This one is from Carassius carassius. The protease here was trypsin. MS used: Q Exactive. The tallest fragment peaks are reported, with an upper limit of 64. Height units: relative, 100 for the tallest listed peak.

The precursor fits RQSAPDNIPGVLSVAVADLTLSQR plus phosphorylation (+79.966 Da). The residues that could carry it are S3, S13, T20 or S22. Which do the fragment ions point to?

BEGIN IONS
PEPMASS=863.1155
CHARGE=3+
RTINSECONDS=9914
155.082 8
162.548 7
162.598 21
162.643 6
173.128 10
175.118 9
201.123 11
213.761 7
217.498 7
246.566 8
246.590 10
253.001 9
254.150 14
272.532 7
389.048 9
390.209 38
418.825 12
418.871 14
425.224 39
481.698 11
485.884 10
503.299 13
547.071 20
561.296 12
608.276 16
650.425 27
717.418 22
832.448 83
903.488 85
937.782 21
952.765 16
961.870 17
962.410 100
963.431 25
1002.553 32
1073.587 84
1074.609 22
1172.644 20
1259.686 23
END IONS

Supporting ion data: b11^2 at 608.276, b8 at 962.410 and y12 at 1259.686. Fit: S3, not S13. Checked against y8 at 903.488, b8 at 962.410 and y10 at 1073.587: S3 fits, no fit for T20. The assignment to S3 agrees with y8 at 903.488, b8 at 962.410 and y10 at 1073.587, while the assignment to S22 does not. Site = S3; peptide = RQS(ph)APDNIPGVLSVAVADLTLSQR.

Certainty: firm, 99%
Interpreted peaks: b8 (962.410); y8 (903.488); y10 (1073.587); y7 (832.448); b4-H3PO4 (425.224); y3 (390.209); y9 (1002.553); y12 (1259.686); y6 (717.418); y11 (1172.644); b11^2 (608.276); int PGV (254.150); y4 (503.299); b8^2 (481.698); int LS (201.123); int LS-CO (173.128); y1 (175.118); int PG (155.082)